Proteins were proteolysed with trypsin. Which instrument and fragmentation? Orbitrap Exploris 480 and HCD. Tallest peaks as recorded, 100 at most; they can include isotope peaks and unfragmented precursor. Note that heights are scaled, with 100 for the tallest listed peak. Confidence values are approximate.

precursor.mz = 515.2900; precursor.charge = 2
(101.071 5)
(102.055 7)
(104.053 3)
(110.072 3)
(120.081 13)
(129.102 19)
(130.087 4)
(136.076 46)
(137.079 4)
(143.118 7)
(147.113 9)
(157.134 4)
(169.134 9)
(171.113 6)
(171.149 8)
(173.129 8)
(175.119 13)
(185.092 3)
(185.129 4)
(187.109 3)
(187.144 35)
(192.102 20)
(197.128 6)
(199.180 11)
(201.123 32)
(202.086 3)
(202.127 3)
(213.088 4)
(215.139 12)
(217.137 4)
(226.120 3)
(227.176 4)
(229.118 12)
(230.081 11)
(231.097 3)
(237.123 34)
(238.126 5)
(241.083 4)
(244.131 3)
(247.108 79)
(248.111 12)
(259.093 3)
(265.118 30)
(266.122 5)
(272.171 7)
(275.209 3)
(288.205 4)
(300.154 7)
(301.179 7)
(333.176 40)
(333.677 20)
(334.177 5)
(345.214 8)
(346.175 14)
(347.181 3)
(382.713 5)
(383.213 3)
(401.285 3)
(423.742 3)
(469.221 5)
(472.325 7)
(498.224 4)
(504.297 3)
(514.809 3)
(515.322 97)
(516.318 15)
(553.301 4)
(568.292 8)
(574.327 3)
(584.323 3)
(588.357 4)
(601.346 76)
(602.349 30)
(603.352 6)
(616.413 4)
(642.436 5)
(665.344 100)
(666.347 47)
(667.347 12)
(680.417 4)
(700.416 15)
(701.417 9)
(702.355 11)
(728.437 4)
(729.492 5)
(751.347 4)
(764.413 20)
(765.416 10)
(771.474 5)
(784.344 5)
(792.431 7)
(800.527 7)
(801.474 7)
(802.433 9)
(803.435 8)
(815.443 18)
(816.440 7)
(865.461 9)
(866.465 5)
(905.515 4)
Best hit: TLLGWNPTK [fairly confident]
Mods: none
Chemical formula: C48H76N12O13
Monoisotopic mass: 1028.5655 Da
Mass error: -0.0 ppm
Share of listed intensity explained: 14%
Bond coverage: 4 of 8
What each peak is:
y1-H2O: 129.10
y1-NH3: 130.09
y1: 147.11
a2: 187.14
b2-H2O: 197.13
b2: 215.14
y3: 345.21
y6: 702.36
b7-H2O: 764.41
b7-H2O iso1: 765.42
y7: 815.44
y7 iso1: 816.44
b8-H2O: 865.46
b8-H2O iso1: 866.47